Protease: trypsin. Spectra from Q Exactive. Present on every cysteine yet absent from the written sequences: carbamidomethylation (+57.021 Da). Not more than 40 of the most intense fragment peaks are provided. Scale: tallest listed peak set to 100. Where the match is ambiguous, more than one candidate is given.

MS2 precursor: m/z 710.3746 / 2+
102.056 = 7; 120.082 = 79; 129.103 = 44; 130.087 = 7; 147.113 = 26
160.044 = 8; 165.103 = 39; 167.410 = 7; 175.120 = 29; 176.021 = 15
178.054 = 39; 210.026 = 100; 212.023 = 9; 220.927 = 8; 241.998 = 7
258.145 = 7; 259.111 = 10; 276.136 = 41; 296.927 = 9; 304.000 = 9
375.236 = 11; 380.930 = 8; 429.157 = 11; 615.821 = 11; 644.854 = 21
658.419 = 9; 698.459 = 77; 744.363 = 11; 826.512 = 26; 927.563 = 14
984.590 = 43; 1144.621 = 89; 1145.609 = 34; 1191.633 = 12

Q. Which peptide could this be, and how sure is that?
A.
1) FQCGTQPILSLR (prob. 0.99)

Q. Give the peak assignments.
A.
y10: 1144.621
immonium F: 120.082
y6: 698.459
y9: 984.590
b2: 276.136
y1: 175.120
y7: 826.512
y8: 927.563
y3: 375.236
b2-NH3: 259.111